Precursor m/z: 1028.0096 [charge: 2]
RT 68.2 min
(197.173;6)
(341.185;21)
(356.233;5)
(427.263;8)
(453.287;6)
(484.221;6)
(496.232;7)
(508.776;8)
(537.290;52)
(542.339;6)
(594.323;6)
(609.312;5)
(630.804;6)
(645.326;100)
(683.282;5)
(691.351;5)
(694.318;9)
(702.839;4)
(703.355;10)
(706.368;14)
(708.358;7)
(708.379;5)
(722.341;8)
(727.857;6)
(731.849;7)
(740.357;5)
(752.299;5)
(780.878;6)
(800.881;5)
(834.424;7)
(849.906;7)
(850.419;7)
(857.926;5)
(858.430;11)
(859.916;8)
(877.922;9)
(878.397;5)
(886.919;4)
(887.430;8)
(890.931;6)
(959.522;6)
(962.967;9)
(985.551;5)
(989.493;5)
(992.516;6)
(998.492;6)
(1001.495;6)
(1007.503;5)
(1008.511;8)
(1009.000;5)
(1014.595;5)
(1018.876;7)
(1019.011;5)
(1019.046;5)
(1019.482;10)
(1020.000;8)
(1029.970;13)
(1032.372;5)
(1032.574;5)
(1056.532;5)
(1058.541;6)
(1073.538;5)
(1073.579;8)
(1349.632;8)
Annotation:
341.185	b4
496.232	y3
594.323	b7
609.312	y4
645.326	y11(2+)
694.318	y12-NH3(2+)
702.839	y12(2+)
706.368	y5
722.341	y13-H2O(2+)
780.878	y14(2+)
800.881	y15-NH3(2+)
857.926	y16(2+)
877.922	y17-NH3(2+)
959.522	y7
962.967	y19-NH3(2+)
1019.011	parent-H2O(2+)
1019.482	parent-NH3(2+)
1056.532	y9-NH3
1073.579	y9
1349.632	b15
Sequence: (ac)-AGLGPGVGDSEGGPRPLFC(pam)R - 0.99
Elemental formula: C88H139N27O28S
Precursor mass error: +2.1 ppm
Matched intensity: 44%
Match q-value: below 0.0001
Protein match: Protein kinase C gamma type (PRKCG, P05129)
Location: 2-21
Observed mass: 2054.005 Da

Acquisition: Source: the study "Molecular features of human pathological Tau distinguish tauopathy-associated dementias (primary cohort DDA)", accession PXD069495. The biological source of the sample is Homo sapiens. Sample conditions: material: cerebral cortex; clinical group: Alzheimer disease; extract: sarkosyl-insoluble fraction. Cleaved with trypsin. Acquired on timsTOF Pro.